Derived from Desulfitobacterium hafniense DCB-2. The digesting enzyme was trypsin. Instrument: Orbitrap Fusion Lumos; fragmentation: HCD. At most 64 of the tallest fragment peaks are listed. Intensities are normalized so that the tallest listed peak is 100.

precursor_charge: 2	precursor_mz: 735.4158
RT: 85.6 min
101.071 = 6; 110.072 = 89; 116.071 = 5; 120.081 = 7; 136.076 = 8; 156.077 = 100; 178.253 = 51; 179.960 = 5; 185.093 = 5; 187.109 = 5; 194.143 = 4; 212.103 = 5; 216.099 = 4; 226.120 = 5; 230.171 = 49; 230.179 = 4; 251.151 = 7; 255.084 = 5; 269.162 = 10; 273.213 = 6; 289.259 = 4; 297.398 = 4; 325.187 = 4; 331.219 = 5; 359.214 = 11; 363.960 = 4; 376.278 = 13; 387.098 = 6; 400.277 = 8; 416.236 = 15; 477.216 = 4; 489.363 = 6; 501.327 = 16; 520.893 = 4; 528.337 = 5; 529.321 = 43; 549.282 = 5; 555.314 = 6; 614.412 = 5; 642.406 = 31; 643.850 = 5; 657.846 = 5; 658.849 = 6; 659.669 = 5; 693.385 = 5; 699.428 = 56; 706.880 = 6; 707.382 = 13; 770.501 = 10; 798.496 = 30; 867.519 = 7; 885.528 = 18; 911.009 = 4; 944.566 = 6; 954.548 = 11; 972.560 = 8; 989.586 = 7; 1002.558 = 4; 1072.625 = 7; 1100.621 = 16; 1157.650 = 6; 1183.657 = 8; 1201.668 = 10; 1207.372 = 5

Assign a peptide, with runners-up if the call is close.
[TMT6plex]-EGLLGVSSQTLH
Estimated probability: 0.99

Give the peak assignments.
{"156.077": "y1", "110.072": "immonium H", "699.428": "b5", "230.171": "intact tag", "529.321": "b3", "642.406": "b4", "798.496": "b6", "885.528": "b7", "1100.621": "b9", "501.327": "a3", "416.236": "b2", "954.548": "b8-H2O", "359.214": "b1", "770.501": "a6", "269.162": "y2", "1201.668": "b10", "1183.657": "b10-H2O", "972.560": "b8", "1072.625": "a9", "251.151": "y2-H2O", "867.519": "b7-H2O", "101.071": "immonium Q", "944.566": "a8", "614.412": "a4", "187.109": "internal VS", "331.219": "a1", "216.099": "internal SQ"}

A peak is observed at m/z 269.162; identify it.
It is y2 at m/z 269.162: the last 2 residues (LH), charge 1+.

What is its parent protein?
Putative competence-damage inducible protein (cinA, B8G081), residues 311 to 322.

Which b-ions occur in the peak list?
b1, b2, b3, b4, b5, b6, b7, b8, b9 and b10.